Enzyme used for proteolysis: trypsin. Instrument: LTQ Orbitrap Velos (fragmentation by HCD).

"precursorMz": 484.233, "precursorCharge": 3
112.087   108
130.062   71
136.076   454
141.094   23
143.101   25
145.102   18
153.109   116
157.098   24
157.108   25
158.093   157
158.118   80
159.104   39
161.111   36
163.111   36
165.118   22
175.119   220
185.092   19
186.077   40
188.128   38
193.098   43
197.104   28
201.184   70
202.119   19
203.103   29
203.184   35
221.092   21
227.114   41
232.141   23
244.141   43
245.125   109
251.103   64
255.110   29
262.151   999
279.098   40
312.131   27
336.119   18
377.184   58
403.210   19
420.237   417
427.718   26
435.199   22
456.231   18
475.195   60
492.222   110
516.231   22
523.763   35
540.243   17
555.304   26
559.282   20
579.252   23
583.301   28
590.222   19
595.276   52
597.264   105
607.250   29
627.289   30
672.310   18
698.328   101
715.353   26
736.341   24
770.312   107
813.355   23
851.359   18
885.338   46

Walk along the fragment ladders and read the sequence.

The precursor is at m/z 484.233, its charge is 3+, and its neutral mass is 1449.677 Da.

From a start of water plus a proton (19.018), the y ions read from the C-terminal end:
y1 175.119: +156.101 = R
y2 262.151: +87.032 = S
y3 377.184: +115.033 = D
y4 540.243: +163.059 = Y
y5 597.264: +57.021 = G
Remaining mass between the last y ion and MH+: 853.42 = a stretch that the mass alone does not identify

Stepping through the b ions from the N-terminus, beginning from a proton (1.007):
b1 420.237: +419.230 = D with the terminal +304.21
b2 583.301: +163.064 = Y
b3 698.328: +115.027 = D

Between the cleavages of b 698.328 and y 597.264, by the precursor mass: 156.10 = R

The spectrum is assigned to (+304.21)-DYDRGYDSR, calculated mass 1449.679 Da.

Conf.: secure
Matched peaks: 112.09 = imm. R-NH3, 136.08 = imm. Y, 157.11 = y1-H2O, 158.09 = y1-NH3, 175.12 = y1, 193.10 = int. GY-CO, 221.09 = int. GY, 244.14 = y2-H2O, 245.13 = y2-NH3, 251.10 = int. YD-CO, 262.15 = y2, 279.10 = int. YD, 336.12 = int. GYD, 377.18 = y3, 420.24 = b1, 427.72 = b4++, 435.20 = int. YDR, 456.23 = b5++, 492.22 = int. YDRG, 516.23 = y8++, 540.24 = y4, 555.30 = a2, 579.25 = y5-H2O, 583.30 = b2, 595.28 = b7++, 597.26 = y5, 698.33 = b3, 736.34 = y6-NH3, 851.36 = y7-NH3